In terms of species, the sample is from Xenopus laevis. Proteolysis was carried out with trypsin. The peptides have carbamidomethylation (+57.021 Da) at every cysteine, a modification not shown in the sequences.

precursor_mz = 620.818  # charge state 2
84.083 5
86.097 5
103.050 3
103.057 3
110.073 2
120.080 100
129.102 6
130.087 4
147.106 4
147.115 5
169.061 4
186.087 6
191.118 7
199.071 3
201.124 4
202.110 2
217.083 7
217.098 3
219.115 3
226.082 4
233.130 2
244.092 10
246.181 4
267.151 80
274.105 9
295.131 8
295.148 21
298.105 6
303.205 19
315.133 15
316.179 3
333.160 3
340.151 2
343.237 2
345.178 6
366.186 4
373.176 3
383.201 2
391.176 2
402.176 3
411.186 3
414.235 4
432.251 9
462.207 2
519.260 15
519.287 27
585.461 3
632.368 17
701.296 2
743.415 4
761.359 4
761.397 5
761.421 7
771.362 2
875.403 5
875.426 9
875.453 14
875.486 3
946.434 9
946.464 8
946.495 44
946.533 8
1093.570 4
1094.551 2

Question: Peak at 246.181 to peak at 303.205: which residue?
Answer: Measured gap 57.024 versus residue mass 57.021: a match to glycine (G).

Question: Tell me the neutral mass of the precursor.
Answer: First m/z − 1.00728, then × 2: 1239.621 Da.

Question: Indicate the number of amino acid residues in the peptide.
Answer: The peptide has 11 residues.

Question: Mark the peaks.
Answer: 84.083 immonium K-NH3, 86.097 immonium L/I, 120.080 immonium F, 129.102 y1-H2O, 130.087 y1-NH3, 147.115 y1, 186.087 int. AN, 191.118 int. FA-CO, 199.071 int. SE-H2O, 201.124 int. IS, 217.083 int. SE, 219.115 int. FA, 226.082 int. NE-H2O, 244.092 int. NE, 246.181 y2, 267.151 a2, 274.105 int. SEG, 295.148 b2, 303.205 y3, 315.133 int. ANE, 333.160 int. FAN, 366.186 b3, 373.176 int. SEGV, 414.235 y4-H2O, 432.251 y4, 462.207 b4-H2O, 519.287 y5, 632.368 y6, 743.415 y7-H2O, 761.397 y7, 875.453 y8, 946.495 y9, 1093.570 y10, 1094.551 b10

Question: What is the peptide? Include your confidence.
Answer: FFANEISEGVK
Probability correct: 99%

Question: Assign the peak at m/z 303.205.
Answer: The signal at m/z 303.205 corresponds to y3, namely the last 3 residues (GVK), charge 1+.

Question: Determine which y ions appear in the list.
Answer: y1, y2, y3, y4, y5, y6, y7, y8, y9 and y10.